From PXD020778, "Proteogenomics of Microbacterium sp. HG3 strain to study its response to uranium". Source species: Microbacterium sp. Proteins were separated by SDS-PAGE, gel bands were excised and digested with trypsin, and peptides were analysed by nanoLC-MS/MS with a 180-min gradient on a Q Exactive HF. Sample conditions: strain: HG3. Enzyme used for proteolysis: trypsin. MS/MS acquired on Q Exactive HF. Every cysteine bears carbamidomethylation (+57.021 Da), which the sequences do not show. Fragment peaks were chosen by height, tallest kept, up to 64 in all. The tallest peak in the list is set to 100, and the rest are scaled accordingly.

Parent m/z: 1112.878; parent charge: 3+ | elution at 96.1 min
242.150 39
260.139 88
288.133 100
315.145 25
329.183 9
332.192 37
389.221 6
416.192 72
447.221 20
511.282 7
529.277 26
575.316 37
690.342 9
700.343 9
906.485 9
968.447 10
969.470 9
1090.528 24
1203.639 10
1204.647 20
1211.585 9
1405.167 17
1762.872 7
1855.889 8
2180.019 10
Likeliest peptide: TWQLSTVQVDPNLPERFDLEFMDKDGQK
Confidence in the match: fairly confident
PTMs: none; Elemental formula: C148H226N38O48S; Calculated monoisotopic mass: 3335.6132 Da; Matched intensity: 77%; Measured neutral mass: 3335.612 Da; Residues whose order the peaks leave open: T1-W2, S5-E20, F21-M22, G26-K28
Labelled peaks: 332.192 y3+ +GQK; 447.221 y4+ +D; 575.316 y5+ +K; 690.342 y6+ +D; 968.447 y8+ +FM; 288.133 b2+ +TW; 416.192 b3+ +Q; 529.277 b4+ +L; 260.139 a2+; 242.150 int. QL; 315.145 int. WQ; 329.183 int. QLS